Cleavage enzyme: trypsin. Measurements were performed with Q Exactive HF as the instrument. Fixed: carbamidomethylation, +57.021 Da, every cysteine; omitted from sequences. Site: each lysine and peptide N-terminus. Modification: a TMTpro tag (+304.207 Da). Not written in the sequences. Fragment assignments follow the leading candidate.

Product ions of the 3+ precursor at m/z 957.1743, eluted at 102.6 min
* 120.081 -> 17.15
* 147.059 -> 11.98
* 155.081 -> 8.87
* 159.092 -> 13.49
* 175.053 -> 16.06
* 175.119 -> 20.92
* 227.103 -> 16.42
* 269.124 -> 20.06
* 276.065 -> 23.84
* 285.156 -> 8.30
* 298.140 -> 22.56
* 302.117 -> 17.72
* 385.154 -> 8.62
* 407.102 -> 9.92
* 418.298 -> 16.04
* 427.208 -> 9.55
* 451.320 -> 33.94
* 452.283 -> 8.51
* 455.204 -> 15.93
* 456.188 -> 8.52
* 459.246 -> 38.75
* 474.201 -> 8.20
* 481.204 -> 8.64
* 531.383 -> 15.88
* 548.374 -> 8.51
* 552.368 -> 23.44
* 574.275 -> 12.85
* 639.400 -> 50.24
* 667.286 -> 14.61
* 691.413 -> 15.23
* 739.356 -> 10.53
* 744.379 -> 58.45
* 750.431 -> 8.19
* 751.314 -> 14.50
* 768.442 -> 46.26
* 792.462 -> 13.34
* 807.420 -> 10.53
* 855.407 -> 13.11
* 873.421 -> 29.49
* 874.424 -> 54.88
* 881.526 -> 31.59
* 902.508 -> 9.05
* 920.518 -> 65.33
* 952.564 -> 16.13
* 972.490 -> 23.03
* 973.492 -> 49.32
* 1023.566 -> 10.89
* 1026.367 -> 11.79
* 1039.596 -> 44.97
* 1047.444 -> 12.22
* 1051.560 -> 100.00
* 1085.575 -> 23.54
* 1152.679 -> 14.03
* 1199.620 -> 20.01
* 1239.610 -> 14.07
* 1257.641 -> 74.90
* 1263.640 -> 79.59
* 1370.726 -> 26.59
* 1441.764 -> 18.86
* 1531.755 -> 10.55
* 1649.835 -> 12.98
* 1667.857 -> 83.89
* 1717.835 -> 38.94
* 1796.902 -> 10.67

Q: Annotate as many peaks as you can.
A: 1051.560 (b6), 1263.640 (b8), 920.518 (b5), 639.400 (y3), 768.442 (y4), 1039.596 (y7), 1717.835 (b12), 451.320 (y1), 881.526 (y5), 552.368 (y2), 269.124 (int. PGN), 952.564 (y6), 418.298 (b1), 455.204 (int. PGNW), 531.383 (b2), 691.413 (b3), 667.286 (int. PDPGNW), 1152.679 (y8), 159.092 (immonium W), 792.462 (b4), 1023.566 (a6), 1531.755 (b11), 902.508 (b5-H2O), 155.081 (int. PG), 481.204 (int. PDPGN), 750.431 (y4-H2O)

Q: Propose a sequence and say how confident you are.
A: LLCTQMPDPGNWLSALESTK - very strong

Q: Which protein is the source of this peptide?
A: Phosphatidylinositol-3,5-bisphosphate 3-phosphatase MTMR3 (Mtmr3, Q5PQT2), residues 360 to 379.

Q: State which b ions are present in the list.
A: b1, b2, b3, b4, b5, b6, b8, b11 and b12.